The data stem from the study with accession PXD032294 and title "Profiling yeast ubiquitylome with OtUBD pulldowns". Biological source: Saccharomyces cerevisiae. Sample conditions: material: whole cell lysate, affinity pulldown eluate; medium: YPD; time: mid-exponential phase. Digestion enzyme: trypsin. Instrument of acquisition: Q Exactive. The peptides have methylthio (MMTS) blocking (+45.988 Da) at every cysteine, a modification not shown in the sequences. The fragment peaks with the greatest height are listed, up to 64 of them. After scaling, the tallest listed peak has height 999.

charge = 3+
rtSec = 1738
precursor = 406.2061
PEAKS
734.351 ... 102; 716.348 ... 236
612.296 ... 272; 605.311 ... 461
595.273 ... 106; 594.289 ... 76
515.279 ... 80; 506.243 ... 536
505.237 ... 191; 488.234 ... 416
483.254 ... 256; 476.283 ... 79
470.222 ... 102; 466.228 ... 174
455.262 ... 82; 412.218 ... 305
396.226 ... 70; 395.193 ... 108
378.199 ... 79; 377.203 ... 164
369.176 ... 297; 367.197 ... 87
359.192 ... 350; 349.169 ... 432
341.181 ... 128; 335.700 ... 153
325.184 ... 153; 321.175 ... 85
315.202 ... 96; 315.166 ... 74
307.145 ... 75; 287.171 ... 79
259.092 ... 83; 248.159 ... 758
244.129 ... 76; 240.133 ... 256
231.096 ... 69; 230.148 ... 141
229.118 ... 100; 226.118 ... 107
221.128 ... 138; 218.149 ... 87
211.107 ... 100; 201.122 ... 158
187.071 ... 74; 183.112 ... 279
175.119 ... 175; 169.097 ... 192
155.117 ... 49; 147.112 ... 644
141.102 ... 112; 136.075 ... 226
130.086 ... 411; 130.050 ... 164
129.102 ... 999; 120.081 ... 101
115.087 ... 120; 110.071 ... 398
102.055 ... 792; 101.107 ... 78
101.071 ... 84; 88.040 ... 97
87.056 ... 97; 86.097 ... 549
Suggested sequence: DKPAAEVEETK (0.99)
Elemental formula: C51H85N13O21; Precursor error: -1.5 ppm; Intensity explained: 68%; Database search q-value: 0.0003; Measured neutral mass: 1215.596 Da
Fragment ions: a(1) (88.040) | Imm-K (101.107) | Imm-E (102.055) | y(1)-18 (129.102) | y(1)-17 (130.086) | internal-PA-28 (141.102) | y(1) (147.112) | internal-PA (169.097) | internal-EV-28 (201.122) | internal-EV-18 (211.107) | b(2)-18 (226.118) | internal-EV (229.118) | y(2)-18 (230.148) | internal-ET (231.096) | internal-PAA (240.133) | b(2) (244.129) | y(2) (248.159) | internal-EE (259.092) | b(3) (341.181) | y(3)-18 (359.192) | internal-PAAE (369.176) | y(3) (377.203) | b(4)-17 (395.193) | b(4) (412.218) | a(5) (455.262) | b(5)-17 (466.228) | b(5) (483.254) | y(4)-18 (488.234) | y(4) (506.243) | b(6)-18 (594.289) | b(6)-17 (595.273) | y(5) (605.311) | b(6) (612.296) | y(6)-18 (716.348) | y(6) (734.351)